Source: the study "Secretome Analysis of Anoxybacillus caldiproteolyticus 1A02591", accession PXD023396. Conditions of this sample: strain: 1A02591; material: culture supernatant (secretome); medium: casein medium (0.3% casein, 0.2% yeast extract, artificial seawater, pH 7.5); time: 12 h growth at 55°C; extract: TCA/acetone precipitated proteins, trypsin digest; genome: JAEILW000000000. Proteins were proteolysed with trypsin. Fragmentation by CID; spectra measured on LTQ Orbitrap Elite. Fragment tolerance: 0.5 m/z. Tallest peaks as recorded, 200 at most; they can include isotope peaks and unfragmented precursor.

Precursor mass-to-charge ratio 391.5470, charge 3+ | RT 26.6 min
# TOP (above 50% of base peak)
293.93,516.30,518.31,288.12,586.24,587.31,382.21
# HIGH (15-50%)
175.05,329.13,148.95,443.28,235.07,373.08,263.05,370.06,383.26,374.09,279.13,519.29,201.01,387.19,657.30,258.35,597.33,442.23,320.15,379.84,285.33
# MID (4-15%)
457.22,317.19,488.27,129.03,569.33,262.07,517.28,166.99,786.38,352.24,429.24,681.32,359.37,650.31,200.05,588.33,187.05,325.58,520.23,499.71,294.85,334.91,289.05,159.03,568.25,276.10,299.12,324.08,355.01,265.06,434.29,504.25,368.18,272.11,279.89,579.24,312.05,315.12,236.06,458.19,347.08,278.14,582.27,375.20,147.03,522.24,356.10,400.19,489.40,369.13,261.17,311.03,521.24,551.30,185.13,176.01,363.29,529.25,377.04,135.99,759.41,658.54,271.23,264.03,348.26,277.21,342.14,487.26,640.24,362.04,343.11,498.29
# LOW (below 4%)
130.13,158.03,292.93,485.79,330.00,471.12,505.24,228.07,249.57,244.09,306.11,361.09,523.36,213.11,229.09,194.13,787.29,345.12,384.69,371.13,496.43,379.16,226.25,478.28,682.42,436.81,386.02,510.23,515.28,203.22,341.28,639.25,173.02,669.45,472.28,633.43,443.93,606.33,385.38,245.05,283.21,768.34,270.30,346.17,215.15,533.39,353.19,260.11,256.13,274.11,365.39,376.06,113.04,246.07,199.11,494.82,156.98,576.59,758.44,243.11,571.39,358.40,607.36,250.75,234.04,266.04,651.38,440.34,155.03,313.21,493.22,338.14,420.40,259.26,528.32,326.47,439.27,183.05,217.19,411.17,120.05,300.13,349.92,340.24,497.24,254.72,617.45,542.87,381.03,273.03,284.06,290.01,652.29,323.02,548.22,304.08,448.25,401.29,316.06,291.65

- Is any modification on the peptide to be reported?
  Modifications to report: none.

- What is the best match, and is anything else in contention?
  - AKGEAEAEVIR - 99%

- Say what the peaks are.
  175.05 -> y(1); 288.12 -> y(2); 387.19 -> y(3); 516.30 -> y(4); 200.05 -> b(2); 129.03 -> b(3)²⁺; 457.22 -> b(5); 586.24 -> b(6); 657.30 -> b(7); 329.13 -> b(7)²⁺; 786.38 -> b(8); 443.28 -> b(9)²⁺; 499.71 -> b(10)²⁺; 568.25 -> b(6)-H2O; 293.93 -> b(6)²⁺ or y(5)²⁺; 517.28 -> y(4)+i

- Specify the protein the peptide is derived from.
  Flotillin (HNR31_003644, A0A7V9ZA20), residues 374 to 384.